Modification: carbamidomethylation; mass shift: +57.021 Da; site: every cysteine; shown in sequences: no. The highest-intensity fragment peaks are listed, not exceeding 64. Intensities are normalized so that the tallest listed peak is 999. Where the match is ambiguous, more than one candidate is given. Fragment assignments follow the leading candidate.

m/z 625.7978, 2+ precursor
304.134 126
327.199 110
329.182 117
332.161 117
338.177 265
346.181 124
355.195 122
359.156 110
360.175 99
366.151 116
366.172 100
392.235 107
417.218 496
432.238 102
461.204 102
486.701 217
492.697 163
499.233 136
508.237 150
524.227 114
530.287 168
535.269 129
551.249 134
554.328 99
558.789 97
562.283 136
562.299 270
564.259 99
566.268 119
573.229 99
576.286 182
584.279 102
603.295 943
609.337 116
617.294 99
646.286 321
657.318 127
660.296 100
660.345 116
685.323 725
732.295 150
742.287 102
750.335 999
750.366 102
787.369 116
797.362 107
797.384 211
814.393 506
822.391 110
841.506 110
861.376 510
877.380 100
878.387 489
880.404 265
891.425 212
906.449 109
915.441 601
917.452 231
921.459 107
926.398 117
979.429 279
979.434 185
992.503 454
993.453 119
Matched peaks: 346.181 is y3 +NGR, 417.218 is y4 +A, 603.295 is y5 +W, 750.335 is y6 +M[+15.9949], 878.387 is y7 +Q, 979.434 is y8 +T, 814.393 is y7-CH4SO, 915.441 is y8-CH4SO, 566.268 is y10-H2O++, 355.195 is b4-H2O
Hits:
  TGLTQM[+15.9949]WANGR [firm, 99%]
Elemental formula: C52H83N17O17S
Error: -5.0 ppm
Observed mass: 1249.581 Da
Residues whose order the peaks leave open: T1-L3, N9-R11

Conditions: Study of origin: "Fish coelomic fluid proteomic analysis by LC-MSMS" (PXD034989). Digested with trypsin. Mass spectrometer used: timsTOF Pro.